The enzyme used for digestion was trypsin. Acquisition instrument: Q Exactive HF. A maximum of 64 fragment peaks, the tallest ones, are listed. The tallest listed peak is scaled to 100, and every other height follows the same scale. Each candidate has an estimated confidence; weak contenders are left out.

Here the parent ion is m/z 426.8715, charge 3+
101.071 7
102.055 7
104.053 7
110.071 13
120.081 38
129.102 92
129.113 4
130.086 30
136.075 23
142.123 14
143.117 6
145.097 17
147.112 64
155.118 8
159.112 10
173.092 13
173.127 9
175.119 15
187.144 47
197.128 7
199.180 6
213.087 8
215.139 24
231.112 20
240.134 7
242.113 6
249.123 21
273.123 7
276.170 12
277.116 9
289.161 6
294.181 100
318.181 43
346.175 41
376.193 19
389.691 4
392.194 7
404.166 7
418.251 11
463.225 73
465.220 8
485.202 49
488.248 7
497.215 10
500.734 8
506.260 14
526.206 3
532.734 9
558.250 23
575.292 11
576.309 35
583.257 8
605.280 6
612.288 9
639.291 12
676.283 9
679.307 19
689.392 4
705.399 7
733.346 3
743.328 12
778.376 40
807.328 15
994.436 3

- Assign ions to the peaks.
  104.05 = immonium M | 110.07 = immonium H | 129.10 = y1-H2O | 130.09 = y1-NH3 | 147.11 = y1 | 187.14 = a2 | 197.13 = b2-H2O | 215.14 = b2 | 392.19 = y4 | 404.17 = y7^2+ | 465.22 = y9-CH4SO^2+ | 497.22 = y9^2+ | 500.73 = y10-CH4SO^2+ | 532.73 = y10^2+ | 583.26 = y11^2+ | 612.29 = y6-CH4SO | 676.28 = y6 | 743.33 = y7-CH4SO | 807.33 = y7

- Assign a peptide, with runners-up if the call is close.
  1. ITASVMHM(ox)GGMK (95%)

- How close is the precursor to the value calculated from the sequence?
  The error is -0.3 ppm relative to the theoretical m/z of 426.8716.

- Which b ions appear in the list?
  b2.

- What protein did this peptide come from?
  Myosin heavy chain, muscle (A0A7M7PYU5), residues 352 to 363; the same sequence is also encoded elsewhere (other genes: 29).

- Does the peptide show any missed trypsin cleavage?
  Count: 0.